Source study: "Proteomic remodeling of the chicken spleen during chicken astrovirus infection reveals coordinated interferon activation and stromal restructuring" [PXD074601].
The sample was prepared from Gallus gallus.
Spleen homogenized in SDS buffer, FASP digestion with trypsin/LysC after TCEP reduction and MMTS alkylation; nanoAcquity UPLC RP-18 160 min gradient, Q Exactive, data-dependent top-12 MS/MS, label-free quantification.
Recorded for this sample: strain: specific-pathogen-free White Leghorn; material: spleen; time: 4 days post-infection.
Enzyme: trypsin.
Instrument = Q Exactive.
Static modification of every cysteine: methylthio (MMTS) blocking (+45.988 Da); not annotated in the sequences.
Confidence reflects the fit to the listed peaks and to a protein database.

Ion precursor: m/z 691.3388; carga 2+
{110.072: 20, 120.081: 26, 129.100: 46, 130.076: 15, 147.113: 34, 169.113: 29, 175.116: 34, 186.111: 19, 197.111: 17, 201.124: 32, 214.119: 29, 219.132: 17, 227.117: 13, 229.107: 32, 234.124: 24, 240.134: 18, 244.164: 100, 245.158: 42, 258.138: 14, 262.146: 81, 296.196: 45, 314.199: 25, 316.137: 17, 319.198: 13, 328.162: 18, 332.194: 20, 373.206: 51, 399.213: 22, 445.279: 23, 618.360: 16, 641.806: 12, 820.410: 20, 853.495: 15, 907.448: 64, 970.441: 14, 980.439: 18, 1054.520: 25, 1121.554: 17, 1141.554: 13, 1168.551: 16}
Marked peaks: 175.116 [y1] | 262.146 [y2] | 618.360 [y5] | 820.410 [y7] | 907.448 [y8] | 1054.520 [y9] | 1168.551 [y10] | 641.806 [y11^2+] | 214.119 [b2] | 328.162 [b3] | 120.081 [F immonium]
First choice: VNNFSSDIKDSR - 0.99
Mass error: -0.2 ppm | Matched intensity: 31% | Bonds covered: 8 of 11 | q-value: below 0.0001 | Species: Gallus gallus | Order taken from the database: S6-D7, I8-D10